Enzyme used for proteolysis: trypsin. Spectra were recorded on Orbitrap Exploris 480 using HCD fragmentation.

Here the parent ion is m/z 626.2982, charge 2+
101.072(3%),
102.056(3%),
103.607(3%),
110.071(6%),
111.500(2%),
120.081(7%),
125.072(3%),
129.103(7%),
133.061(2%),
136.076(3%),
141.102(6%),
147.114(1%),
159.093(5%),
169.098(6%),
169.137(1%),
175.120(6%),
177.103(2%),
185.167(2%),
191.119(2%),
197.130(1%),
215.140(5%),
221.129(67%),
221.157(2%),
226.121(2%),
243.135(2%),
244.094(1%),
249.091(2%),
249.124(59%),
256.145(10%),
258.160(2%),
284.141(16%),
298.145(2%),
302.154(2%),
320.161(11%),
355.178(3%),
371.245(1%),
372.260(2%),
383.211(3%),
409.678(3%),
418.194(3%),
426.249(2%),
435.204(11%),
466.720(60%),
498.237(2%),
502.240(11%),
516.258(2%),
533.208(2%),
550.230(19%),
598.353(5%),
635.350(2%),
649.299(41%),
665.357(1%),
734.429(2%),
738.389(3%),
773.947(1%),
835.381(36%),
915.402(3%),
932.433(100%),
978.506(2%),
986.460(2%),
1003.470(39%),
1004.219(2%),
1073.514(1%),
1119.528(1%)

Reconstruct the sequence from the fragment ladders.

From precursor m/z 626.2982 and charge 2+, the neutral mass comes to 1250.582 Da.

y ladder as read from the C-terminus, with water plus a proton (19.018) as the base:
y1 175.120: +156.102 = R
y3 435.204: +260.084 = a gap (could be E + M, in either order)
y4 550.230: +115.026 = D
y5 649.299: +99.069 = V
y6 835.381: +186.082 = W
y7 932.433: +97.052 = P
y8 1003.470: +71.037 = A
Intact peptide (MH+) less the final y ion: 248.12 = a gap (could be F + T, in either order)

b series, N-terminal residue first, counted from a proton (1.007):
b2 249.124: +248.117 = a gap (could be F + T, in either order)
b3 320.161: +71.037 = A

What the steps support is [248.117 Da]APWVD[260.084 Da]R; they leave the rest open.

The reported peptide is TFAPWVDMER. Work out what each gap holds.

248.117 Da is TF, whose residues add up to 248.116.
260.084 Da is ME, whose residues add up to 260.083.
Total: 1250.575 Da calculated, 1250.582 Da from the precursor.

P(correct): 99%
Fragment ions: imm. E 102.056, imm. F 120.081, internal AP-CO 141.102, imm. W 159.093, internal AP 169.098, y1 175.120, a2 221.129, b2 249.124, internal PW-CO 256.145, internal PW 284.141, b3-H2O 302.154, b3 320.161, internal APW 355.178, internal PWV 383.211, y6-NH3²⁺ 409.678, y6²⁺ 418.194, y3 435.204, y7²⁺ 466.720, internal PWVD 498.237, y8²⁺ 502.240, y4-NH3 533.208, y4 550.230, y5 649.299, y6 835.381, y7-NH3 915.402, y7 932.433, y8 1003.470